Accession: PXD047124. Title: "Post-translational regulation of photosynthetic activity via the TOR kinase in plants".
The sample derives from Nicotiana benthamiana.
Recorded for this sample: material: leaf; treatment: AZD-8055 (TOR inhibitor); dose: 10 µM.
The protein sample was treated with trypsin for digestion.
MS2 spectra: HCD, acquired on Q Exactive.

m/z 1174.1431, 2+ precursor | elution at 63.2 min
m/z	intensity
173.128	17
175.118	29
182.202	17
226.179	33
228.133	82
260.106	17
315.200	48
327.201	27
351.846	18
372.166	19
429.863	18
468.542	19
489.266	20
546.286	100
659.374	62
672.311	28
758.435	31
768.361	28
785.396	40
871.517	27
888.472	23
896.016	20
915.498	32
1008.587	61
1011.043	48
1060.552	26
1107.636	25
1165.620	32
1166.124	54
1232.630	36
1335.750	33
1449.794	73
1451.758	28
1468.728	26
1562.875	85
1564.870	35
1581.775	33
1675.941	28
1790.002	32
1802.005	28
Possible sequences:
#1 LNVC(+57.02)ANLLNDLVHLVIGSSPAK [confident]
Mods: carbamidomethylation on C4
Formula: C103H175N29O31S
Error: -0.6 ppm
Order not fixed by the main ion series: L1-N2, C4-A5, D10-L11, P20-K22
Identified fragments: 228.133 (b2); 260.106 (internal VC(+57.02)); 315.200 (y3); 327.201 (b3); 489.266 (y5); 546.286 (y6); 659.374 (y7); 672.311 (b6); 758.435 (y8); 768.361 (b7-NH3); 785.396 (b7); 871.517 (y9); 1008.587 (y10); 1011.043 (y19^2+); 1107.636 (y11); 1165.620 (precursor-NH3^2+); 1166.124 (precursor-NH3^2+ M+1); 1335.750 (y13); 1449.794 (y14); 1562.875 (y15); 1675.941 (y16); 1790.002 (y17); 1802.005 (b16)